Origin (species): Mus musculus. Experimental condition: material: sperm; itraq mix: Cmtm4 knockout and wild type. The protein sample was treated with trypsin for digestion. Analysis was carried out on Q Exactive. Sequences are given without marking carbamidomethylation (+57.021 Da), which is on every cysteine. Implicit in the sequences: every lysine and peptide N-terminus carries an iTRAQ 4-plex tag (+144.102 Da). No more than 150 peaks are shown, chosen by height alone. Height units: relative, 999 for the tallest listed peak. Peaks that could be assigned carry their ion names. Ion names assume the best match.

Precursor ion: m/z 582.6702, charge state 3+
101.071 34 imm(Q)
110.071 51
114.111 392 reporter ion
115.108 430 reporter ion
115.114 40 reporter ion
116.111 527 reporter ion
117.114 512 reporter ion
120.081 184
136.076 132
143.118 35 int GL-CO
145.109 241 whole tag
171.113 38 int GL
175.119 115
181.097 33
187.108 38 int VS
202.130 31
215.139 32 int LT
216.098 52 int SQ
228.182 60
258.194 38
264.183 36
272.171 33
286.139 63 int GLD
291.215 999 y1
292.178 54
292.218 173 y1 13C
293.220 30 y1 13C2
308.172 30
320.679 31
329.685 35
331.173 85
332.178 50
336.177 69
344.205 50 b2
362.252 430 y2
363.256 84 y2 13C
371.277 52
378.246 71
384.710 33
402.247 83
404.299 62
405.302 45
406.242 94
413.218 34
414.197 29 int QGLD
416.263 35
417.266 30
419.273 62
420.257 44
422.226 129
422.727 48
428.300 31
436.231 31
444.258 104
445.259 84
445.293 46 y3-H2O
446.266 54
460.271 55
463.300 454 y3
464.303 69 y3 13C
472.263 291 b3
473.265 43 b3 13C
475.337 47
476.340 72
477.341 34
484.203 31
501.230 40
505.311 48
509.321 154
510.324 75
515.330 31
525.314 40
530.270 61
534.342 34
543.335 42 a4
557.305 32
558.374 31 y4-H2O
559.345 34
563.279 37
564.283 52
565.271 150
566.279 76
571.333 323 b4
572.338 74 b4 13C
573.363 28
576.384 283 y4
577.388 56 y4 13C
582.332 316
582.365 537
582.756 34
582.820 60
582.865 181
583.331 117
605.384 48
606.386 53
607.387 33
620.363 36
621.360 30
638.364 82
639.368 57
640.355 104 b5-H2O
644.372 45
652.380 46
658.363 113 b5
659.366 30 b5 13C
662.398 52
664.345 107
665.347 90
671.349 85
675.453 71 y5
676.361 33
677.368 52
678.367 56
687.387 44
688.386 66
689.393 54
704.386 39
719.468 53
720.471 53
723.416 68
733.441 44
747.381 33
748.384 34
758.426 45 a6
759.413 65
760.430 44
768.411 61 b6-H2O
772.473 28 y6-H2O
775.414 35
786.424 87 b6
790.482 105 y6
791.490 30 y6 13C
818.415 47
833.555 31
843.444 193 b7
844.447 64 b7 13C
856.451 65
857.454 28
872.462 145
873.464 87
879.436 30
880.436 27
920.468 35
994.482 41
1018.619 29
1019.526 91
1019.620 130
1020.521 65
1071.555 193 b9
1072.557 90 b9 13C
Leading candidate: AQQVSQGLDVLTAK
Conf.: firm
Alternatives: none close
Modifications: only the fixed ones; Molecular formula: C70[13C]6H132N20[15N]2O24; Calculated mass: 1744.9927 Da; Matched intensity: 51%; Residues the ladder does not order: A1-Q2